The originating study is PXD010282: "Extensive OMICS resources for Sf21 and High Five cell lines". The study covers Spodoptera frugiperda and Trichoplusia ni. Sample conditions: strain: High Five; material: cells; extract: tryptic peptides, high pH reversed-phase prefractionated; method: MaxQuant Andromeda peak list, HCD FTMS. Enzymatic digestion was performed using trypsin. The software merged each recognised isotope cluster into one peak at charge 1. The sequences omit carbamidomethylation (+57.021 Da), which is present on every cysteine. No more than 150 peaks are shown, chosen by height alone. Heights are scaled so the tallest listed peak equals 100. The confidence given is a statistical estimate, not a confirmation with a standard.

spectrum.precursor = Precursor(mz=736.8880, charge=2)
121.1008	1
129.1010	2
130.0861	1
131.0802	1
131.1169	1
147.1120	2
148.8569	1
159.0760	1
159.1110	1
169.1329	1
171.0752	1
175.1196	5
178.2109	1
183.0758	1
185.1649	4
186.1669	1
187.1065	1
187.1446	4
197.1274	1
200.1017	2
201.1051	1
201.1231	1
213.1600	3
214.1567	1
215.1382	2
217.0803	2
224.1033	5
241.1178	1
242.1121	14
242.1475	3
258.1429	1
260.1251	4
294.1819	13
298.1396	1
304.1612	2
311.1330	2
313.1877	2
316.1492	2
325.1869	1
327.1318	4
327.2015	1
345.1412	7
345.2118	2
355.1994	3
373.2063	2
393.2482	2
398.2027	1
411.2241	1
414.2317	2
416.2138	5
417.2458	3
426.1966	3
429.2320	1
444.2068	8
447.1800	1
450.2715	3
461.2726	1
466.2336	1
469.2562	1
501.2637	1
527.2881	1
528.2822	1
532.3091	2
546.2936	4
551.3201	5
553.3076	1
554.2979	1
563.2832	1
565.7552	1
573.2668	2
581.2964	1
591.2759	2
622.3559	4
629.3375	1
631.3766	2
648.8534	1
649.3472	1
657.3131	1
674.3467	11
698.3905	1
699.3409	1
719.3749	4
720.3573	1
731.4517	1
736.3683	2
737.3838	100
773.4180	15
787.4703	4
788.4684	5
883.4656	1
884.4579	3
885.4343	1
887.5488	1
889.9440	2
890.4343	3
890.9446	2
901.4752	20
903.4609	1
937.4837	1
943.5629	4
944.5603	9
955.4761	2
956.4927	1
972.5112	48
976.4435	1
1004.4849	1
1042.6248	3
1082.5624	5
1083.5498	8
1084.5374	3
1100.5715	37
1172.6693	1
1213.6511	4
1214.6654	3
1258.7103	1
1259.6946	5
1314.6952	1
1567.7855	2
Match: ASTLQAQVQELER (confidence 99%)
Monoisotopic mass: 1471.7631 Da
Error: -1.1 ppm
Cleavages seen: 11 of 12
Protein: non-specific serine/threonine protein kinase (LOC113503141, A0A7E5WKW3)
Precursor neutral mass: 1471.761 Da
Order not shown by the fragments: A1-S2
Peak annotations: 131.0802 a2 | 159.0760 b2 | 175.1196 y1 | 187.1446 internal-TL-CO | 197.1274 internal-TL-H2O | 200.1017 internal-QA | 201.1051 internal-QA 13C | 215.1382 internal-TL | 242.1121 b3-H2O | 260.1251 b3 | 304.1612 y2 | 313.1877 internal-LQA | 345.2118 a4 | 355.1994 b4-H2O | 373.2063 b4 | 414.2317 internal-TLQA | 417.2458 y3 | 501.2637 b5 | 528.2822 y4-H2O | 546.2936 y4 | 554.2979 b6-H2O | 648.8534 y11-H2O^2 | 649.3472 y11-NH3^2 | 657.3131 y5-NH3 | 674.3467 y5 | 773.4180 y6 | 883.4656 y7-H2O | 884.4579 y7-NH3 | 901.4752 y7 | 955.4761 y8-NH3 | 972.5112 y8 | 1082.5624 y9-H2O | 1083.5498 y9-NH3 | 1100.5715 y9 | 1213.6511 y10 | 1314.6952 y11